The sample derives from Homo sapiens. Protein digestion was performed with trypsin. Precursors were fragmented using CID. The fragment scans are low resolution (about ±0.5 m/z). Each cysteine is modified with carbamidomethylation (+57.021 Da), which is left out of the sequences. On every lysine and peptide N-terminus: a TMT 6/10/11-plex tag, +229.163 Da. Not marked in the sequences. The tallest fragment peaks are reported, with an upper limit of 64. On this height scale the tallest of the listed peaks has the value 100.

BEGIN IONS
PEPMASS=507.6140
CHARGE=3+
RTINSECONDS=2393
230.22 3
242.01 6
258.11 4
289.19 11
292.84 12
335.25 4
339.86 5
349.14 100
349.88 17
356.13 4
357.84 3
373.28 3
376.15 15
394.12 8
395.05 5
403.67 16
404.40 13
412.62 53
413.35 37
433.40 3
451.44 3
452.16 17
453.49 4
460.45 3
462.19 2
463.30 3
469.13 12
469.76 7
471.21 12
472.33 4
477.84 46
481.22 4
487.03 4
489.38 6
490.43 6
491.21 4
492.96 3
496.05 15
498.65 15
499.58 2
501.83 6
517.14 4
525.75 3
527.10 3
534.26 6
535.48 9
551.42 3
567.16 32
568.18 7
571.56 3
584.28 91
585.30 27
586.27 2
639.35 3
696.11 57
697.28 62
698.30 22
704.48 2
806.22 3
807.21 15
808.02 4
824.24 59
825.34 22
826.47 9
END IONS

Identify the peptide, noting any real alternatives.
{"LQLLQEDYNR": 0.99}

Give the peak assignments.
{"289.19": "y(2)", "292.84": "b(3)++", "349.14": "y(5)++ or b(4)++", "403.67": "y(6)-H2O++", "412.62": "y(6)++", "413.35": "b(5)++", "452.16": "y(3)", "469.13": "y(7)++", "471.21": "b(2)", "472.33": "b(2) iso1", "477.84": "b(6)++", "525.75": "y(8)++", "535.48": "b(7)++", "567.16": "y(4)", "568.18": "y(4) iso1", "584.28": "b(3)", "585.30": "b(3) iso1", "696.11": "y(5)", "697.28": "b(4)", "698.30": "b(4) iso1", "807.21": "y(6)-NH3", "808.02": "y(6)-NH3 iso1", "824.24": "y(6)"}

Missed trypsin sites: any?
No missed cleavages.

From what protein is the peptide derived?
Rho guanine nucleotide exchange factor 12 (ARHGEF12, Q9NZN5), residues 220 to 229.

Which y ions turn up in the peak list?
y2, y3, y4, y5, y6, y7 and y8.